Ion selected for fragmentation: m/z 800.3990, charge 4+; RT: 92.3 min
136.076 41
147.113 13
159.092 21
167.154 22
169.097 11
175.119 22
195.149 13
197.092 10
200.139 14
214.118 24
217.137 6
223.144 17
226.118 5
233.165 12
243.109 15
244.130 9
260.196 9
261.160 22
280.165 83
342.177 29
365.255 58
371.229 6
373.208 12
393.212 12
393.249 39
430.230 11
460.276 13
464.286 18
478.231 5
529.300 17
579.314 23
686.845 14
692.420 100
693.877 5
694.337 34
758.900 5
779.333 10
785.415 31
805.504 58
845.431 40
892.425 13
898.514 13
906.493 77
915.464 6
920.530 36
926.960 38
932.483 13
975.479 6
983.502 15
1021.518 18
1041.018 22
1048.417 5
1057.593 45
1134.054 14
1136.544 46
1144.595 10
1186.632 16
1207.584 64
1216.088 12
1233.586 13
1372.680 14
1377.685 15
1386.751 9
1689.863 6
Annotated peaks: 175.119 is y1 +R; 692.420 is y6; 805.504 is y7 +L; 920.530 is y8 +D; 1057.593 is y9 +H; 529.300 is y9++; 1186.632 is y10 +E; 1386.751 is y12 +SL; 693.877 is y12++; 1689.863 is y15 +SSE; 845.431 is y15++; 926.960 is y16++ +Y; 983.502 is y17++ +L; 1041.018 is y18++ +D; 1134.054 is y19++ +W; 1372.680 is y23++; 214.118 is b2 +VN; 342.177 is b3 +Q; 932.483 is b8; 1233.586 is b10 +WD; 261.160 is y4-NH3++; 197.092 is b2-NH3; 243.109 is NQ internal; 244.130 is DK internal; 478.231 is ADKY internal; 136.076 is imm Y; 159.092 is imm W
Peptide matches:
1. VNQIADKYWDLYSSESLEHDLPGHLLR	99%
Theoretical neutral mass: 3197.5782 Da; Bond coverage: 15 of 26; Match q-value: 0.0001; Source protein: Phospholipase D (KK1_003054, A0A151SPP5); Residues: 656-682; Protein's organism: Cajanus cajan; Precursor neutral mass: 3197.567 Da; Stretches of unproven order: V1-N2, A5-Y8, S13-E15, S16-L17, P22-L26

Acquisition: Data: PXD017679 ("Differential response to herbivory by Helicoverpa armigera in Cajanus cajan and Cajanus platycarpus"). The sample was sourced from Cajanus cajan. Experimental condition: material: leaf. Proteolysis was carried out with trypsin. The instrument in this experiment was Q Exactive HF.